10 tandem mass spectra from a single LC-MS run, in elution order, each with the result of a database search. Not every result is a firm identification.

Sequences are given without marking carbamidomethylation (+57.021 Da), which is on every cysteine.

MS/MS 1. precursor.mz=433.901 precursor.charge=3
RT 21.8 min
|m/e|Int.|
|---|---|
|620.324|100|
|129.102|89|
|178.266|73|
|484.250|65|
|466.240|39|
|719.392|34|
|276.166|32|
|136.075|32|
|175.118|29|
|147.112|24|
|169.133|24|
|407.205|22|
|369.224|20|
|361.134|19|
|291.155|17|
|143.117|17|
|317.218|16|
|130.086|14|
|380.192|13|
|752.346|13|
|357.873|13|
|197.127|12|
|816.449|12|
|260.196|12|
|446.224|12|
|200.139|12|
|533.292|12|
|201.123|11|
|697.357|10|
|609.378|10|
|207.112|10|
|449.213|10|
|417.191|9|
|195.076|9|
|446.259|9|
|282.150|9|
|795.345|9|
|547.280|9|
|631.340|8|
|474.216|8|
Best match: NKGPSPVSSEGIK
Est. probability: 0.99
Other contenders: -
Share of listed intensity explained: 58%
Backbone bonds with an ion: 8 of 12
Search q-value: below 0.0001
Stretches of unproven order: N1-S5
Peak labels: 147.11 -> y1; 260.20 -> y2; 317.22 -> y3; 446.26 -> y4; 533.29 -> y5; 620.32 -> y6; 719.39 -> y7; 816.45 -> y8; 484.25 -> b5; 291.16 -> b6++; 129.10 -> y1-H2O; 130.09 -> y1-NH3; 380.19 -> b4-NH3; 466.24 -> b5-H2O; 282.15 -> b6-H2O++; 169.13 -> internal PV-CO; 197.13 -> internal PV; 361.13 -> internal SSEG

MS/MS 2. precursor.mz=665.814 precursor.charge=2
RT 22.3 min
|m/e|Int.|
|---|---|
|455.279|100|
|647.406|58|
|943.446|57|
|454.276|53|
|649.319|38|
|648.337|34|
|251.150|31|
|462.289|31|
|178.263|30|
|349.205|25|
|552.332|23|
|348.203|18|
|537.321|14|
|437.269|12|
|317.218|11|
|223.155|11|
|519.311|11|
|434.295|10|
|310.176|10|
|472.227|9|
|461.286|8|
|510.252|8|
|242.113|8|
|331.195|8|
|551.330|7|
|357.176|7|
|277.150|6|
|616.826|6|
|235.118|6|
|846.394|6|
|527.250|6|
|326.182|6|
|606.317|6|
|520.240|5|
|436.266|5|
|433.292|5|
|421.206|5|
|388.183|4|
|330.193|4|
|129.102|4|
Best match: TSAQPGEGAVEER
Est. probability: 0.60
Other contenders: -
Peak labels: 846.39 -> y8; 943.45 -> y9; 472.23 -> y9++; 388.18 -> b4; 527.25 -> y10-H2O++; 242.11 -> b3-H2O

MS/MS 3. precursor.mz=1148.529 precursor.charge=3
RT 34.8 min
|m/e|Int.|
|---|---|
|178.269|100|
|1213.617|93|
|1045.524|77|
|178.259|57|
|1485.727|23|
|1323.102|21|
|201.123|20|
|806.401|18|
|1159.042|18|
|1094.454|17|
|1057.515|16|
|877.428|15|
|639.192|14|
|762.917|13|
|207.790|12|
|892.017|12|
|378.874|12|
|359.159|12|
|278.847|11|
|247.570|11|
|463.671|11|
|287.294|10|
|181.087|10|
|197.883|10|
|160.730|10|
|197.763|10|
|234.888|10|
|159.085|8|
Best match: EVAENQQNQSSDLEEEKGSQPAPAAESQSSLR
Est. probability: 0.60
Other contenders: -
Peak labels: 806.40 -> y7; 877.43 -> y8; 1045.52 -> y10; 1213.62 -> y12; 1485.73 -> y15; 1057.52 -> y20++; 1323.10 -> y25++; 201.12 -> a2

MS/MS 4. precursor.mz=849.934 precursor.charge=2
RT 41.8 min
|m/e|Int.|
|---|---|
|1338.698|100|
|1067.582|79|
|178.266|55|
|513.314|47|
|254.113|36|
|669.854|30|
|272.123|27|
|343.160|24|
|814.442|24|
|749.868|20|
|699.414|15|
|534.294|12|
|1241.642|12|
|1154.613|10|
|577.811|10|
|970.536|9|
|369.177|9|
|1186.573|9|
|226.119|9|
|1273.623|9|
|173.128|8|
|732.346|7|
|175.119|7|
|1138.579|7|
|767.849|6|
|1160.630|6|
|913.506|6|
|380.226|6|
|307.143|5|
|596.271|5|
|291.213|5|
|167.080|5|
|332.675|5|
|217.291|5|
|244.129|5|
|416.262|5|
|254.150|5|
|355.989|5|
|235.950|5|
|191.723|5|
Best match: TSTAPSSPGVDSVPLQR
Est. probability: 0.99
Other contenders: -
Share of listed intensity explained: 65%
Backbone bonds with an ion: 11 of 16
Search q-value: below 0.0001
Stretches of unproven order: T1-A4, S12-V13, L15-Q16
Peak labels: 175.12 -> y1; 416.26 -> y3; 513.31 -> y4; 699.41 -> y6; 814.44 -> y7; 913.51 -> y8; 970.54 -> y9; 1067.58 -> y10; 534.29 -> y10++; 1154.61 -> y11; 577.81 -> y11++; 1241.64 -> y12; 1338.70 -> y13; 669.85 -> y13++; 272.12 -> b3-H2O; 343.16 -> b4-H2O; 254.15 -> internal PGV; 369.18 -> internal PSSP

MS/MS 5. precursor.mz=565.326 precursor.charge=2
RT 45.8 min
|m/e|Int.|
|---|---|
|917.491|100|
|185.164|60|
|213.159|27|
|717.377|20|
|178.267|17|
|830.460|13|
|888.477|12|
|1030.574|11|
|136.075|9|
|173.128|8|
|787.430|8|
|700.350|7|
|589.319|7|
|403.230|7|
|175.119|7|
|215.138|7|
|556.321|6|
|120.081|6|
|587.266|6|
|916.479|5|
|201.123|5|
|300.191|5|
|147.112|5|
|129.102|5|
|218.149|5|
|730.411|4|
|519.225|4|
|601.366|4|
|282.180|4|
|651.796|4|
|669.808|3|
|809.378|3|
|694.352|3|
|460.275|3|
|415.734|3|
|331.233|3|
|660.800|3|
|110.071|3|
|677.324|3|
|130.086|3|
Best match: VLSLQEEIAK
Est. probability: 0.99
Other contenders: -
Share of listed intensity explained: 70%
Backbone bonds with an ion: 9 of 9
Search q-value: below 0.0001
Stretches of unproven order: none
Peak labels: 147.11 -> y1; 218.15 -> y2; 331.23 -> y3; 460.28 -> y4; 589.32 -> y5; 717.38 -> y6; 830.46 -> y7; 415.73 -> y7++; 917.49 -> y8; 1030.57 -> y9; 213.16 -> b2; 300.19 -> b3; 129.10 -> y1-H2O; 130.09 -> y1-NH3; 201.12 -> y2-NH3; 700.35 -> y6-NH3; 282.18 -> b3-H2O; 185.16 -> a2; 556.32 -> precursor-H2O++

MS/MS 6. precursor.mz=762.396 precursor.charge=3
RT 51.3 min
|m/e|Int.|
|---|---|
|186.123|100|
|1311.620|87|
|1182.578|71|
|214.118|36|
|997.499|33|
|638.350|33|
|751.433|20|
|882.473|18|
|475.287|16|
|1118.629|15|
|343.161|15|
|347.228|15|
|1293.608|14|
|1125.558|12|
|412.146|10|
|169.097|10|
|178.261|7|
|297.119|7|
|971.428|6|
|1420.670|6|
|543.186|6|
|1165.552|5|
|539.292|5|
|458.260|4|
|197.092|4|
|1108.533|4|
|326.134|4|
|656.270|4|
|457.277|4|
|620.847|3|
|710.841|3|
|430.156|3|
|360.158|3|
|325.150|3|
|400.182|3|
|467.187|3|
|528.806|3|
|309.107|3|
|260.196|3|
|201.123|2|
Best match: ILEDQEENPVPAALVQPHTGK
Est. probability: 0.60
Other contenders: -
Peak labels: 539.29 -> y5; 1118.63 -> y11; 971.43 -> b8; 186.12 -> y2-H2O
Apparently also in the isolation window: NVEGQDMLYQSLK/2 at m/z 762.87, with 214.12 -> b2; 260.20 -> y2; 343.16 -> b3; 347.23 -> y3; 400.18 -> b4; 475.29 -> y4; 638.35 -> y5; 751.43 -> y6; 882.47 -> y7; 997.50 -> y8; 1125.56 -> y9; 1182.58 -> y10; 1311.62 -> y11

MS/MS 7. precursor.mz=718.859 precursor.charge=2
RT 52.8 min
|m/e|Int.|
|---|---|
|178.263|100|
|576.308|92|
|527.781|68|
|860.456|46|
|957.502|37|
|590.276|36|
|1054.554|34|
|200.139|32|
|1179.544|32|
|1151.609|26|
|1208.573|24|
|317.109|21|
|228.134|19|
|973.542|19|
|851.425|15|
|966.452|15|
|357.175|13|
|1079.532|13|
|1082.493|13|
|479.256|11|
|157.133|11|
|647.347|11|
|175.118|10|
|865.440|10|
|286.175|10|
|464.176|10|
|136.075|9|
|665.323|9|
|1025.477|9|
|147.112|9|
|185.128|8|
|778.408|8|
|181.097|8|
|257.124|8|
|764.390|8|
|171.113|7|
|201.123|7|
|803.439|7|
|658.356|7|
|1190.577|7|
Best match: SNDFIGGVSLGSGAR
Est. probability: 0.90
Other contenders: NIEIDSPYEISR via the M+1 peak (0.05)
Share of listed intensity explained: 15%
Backbone bonds with an ion: 6 of 14
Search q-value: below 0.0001
Stretches of unproven order: S1-D3, G7-V8, S9-A14
Peak labels, taking the likeliest candidate: 175.12 -> y1; 647.35 -> y7; 803.44 -> y9; 860.46 -> y10; 973.54 -> y11; 317.11 -> b3; 464.18 -> b4
Apparently also in the isolation window: AANPGCSLEDFVR/2 at m/z 718.34, with 257.12 -> b3; 665.32 -> y5; 778.41 -> y6; 865.44 -> y7; 1025.48 -> y8; 1082.49 -> y9; 1179.54 -> y10

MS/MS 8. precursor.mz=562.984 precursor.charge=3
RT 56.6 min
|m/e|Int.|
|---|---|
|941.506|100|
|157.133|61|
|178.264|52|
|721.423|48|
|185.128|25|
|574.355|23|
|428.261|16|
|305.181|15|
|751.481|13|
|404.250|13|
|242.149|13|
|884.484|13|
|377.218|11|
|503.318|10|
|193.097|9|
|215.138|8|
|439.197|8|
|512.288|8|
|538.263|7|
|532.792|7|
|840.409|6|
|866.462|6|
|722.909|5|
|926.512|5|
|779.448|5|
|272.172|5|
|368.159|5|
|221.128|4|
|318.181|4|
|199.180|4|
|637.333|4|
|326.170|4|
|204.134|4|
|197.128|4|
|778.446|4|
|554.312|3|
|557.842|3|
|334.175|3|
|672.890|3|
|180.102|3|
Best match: ELTTEFSKPLLPVGR
Est. probability: 0.90
Other contenders: -
Share of listed intensity explained: 9%
Backbone bonds with an ion: 4 of 14
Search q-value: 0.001
Stretches of unproven order: T3-K8, P9-L11, P12-R15
Peak labels: 428.26 -> y4; 751.48 -> y7; 722.91 -> y13++; 779.45 -> y14++; 326.17 -> b3-H2O; 215.14 -> a2
Apparently also in the isolation window: ALGYFAVVTGK/2 at m/z 563.32, with 185.13 -> b2; 204.13 -> y2; 242.15 -> b3; 305.18 -> y3; 404.25 -> y4; 503.32 -> y5; 574.36 -> y6; 721.42 -> y7; 884.48 -> y8; 941.51 -> y9

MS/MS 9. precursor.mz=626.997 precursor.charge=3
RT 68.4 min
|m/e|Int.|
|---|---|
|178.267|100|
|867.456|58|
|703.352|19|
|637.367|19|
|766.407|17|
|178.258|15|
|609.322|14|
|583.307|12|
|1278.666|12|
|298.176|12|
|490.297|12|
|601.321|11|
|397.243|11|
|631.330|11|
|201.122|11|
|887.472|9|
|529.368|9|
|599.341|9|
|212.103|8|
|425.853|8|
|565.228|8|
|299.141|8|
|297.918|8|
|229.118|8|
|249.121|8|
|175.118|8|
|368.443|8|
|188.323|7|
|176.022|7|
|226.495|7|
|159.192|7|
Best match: LDSSVVPNTVTEFTITR
Est. probability: 0.90
Other contenders: -
Share of listed intensity explained: 39%
Backbone bonds with an ion: 7 of 16
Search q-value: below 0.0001
Stretches of unproven order: L1-D2, S3-V6, P7-V10, T14-T16
Peak labels: 175.12 -> y1; 490.30 -> y4; 637.37 -> y5; 766.41 -> y6; 867.46 -> y7; 1278.67 -> y11; 229.12 -> b2; 601.32 -> b6; 631.33 -> y11-NH3++; 583.31 -> b6-H2O; 201.12 -> a2

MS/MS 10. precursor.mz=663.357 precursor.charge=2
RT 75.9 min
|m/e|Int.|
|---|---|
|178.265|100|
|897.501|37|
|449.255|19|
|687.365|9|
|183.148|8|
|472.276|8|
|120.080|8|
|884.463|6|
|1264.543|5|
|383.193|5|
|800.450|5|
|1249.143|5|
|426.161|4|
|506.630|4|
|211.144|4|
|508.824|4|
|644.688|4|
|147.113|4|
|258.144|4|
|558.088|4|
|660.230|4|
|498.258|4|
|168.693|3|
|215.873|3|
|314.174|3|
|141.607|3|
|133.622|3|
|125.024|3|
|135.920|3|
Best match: (-17.03)-QGFLPLNTPVEK
Est. probability: 0.90
Other contenders: -
Share of listed intensity explained: 34%
Backbone bonds with an ion: 5 of 11
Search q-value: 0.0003
Stretches of unproven order: Q1-L4, N7-T8, P9-E11
Peak labels: 147.11 -> y1; 472.28 -> y4; 687.37 -> y6; 800.45 -> y7; 897.50 -> y8; 449.26 -> y8++; 258.14 -> y2-H2O; 120.08 -> F immonium

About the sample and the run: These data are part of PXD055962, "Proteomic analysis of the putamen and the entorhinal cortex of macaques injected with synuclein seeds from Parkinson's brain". The sample: organism: Papio (baboon). Proteolysis: trypsin. Spectra were recorded on Orbitrap Fusion Lumos using HCD fragmentation.